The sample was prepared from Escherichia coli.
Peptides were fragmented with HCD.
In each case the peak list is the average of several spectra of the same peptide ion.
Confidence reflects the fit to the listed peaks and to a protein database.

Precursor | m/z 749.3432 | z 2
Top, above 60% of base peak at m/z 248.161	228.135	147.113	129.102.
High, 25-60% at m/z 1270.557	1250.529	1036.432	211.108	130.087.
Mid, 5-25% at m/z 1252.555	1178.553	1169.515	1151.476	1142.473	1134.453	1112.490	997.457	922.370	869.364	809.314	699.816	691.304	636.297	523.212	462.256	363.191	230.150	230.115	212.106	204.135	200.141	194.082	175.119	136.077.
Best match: VQTGDGINNDVDTK + a sodium ion in place of a proton (+21.982 Da) (site open)
Est. probability: 0.99
Protein: Uncharacterized protein YbgS (ybgS, P0AAV6)
Taxon: Escherichia coli
Explained peaks: y1-H2O = 129.102; y1-NH3 = 130.087; y1 = 147.113; a2 = 200.141; b2-NH3 = 211.108; int(QT-H2O) = 212.106; b2 = 228.135; int(QT) = 230.115; y2-H2O = 230.150; y2 = 248.161; y3 = 363.191; y4 = 462.256; b5 = 523.212; y13^2 = 699.816; b10 = 1036.432; y10 = 1112.490; y11 = 1169.515; b12 = 1250.529; y12-H2O = 1252.555; y12 = 1270.557